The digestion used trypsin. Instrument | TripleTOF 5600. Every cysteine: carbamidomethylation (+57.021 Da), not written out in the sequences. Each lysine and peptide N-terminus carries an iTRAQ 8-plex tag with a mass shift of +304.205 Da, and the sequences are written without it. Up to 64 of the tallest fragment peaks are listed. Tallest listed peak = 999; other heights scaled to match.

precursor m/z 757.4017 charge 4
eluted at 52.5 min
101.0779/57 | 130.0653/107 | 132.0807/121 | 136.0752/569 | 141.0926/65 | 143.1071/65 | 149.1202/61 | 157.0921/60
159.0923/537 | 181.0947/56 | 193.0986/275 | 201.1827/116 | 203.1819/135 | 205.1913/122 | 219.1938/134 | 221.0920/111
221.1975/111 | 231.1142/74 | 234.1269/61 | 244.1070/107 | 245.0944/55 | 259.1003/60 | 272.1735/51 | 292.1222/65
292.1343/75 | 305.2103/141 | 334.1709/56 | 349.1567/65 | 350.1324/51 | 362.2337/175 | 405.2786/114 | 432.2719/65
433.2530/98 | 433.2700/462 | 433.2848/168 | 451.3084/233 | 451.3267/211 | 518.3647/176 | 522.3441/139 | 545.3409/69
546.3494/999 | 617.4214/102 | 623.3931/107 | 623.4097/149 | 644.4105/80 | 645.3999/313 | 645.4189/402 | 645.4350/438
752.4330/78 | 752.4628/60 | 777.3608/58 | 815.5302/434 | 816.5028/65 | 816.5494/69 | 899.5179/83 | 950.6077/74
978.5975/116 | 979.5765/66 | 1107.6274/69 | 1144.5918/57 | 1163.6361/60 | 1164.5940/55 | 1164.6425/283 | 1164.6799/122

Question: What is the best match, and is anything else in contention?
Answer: GALVLGYEGWLAGYQMNFETAK
Match confidence: 99%

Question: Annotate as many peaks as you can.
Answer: immonium Y = 136.0752; immonium W = 159.0923; internal GY-CO = 193.0986; internal GY = 221.0920; internal GW = 244.1070; intact tag = 305.2103; internal GYE = 350.1324; b1 = 362.2337; a2 = 405.2786; b2 = 433.2700; y1 = 451.3267; a3 = 518.3647; b3 = 546.3494; y3 = 623.4097; b4 = 645.4189; y4 = 752.4330; b6 = 815.5302; y5 = 899.5179; b7 = 978.5975; b8 = 1107.6274; y7 = 1144.5918; b9 = 1164.6425

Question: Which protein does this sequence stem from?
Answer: Non-selective voltage-gated ion channel VDAC1 (VDAC2, A0ABI8A0Q6), residues 216 to 237 (shared; other genes: 1).